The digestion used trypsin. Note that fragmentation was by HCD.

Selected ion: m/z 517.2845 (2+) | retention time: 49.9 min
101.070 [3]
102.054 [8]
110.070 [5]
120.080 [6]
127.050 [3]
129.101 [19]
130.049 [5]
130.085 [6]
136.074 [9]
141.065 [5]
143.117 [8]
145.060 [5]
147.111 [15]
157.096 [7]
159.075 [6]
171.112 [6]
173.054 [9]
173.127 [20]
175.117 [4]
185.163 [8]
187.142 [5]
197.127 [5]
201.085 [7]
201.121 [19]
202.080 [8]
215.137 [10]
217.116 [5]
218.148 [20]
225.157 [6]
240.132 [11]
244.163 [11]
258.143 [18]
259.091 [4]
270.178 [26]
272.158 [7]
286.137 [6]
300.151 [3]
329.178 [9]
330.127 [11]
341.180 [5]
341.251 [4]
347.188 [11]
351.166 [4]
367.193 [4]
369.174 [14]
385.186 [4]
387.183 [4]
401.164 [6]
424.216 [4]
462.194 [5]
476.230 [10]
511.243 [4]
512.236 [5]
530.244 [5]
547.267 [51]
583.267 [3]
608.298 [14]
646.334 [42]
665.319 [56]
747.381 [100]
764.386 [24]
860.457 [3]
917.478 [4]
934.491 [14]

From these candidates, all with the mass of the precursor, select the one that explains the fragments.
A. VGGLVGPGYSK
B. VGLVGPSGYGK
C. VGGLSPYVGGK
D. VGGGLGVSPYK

B

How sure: 90%
Peak annotations: 127.050 (int SG-H2O) | 129.101 (a2) | 130.085 (y1-NH3) | 136.074 (Y immonium) | 143.117 (int GL-CO) | 145.060 (int SG) | 147.111 (y1) | 157.096 (b2) | 171.112 (int GL) | 270.178 (b3) | 341.180 (int VGPS) | 367.193 (y3) | 424.216 (y4) | 462.194 (int PSGYG) | 511.243 (y5) | 608.298 (y6) | 665.319 (y7) | 764.386 (y8) | 934.491 (y10)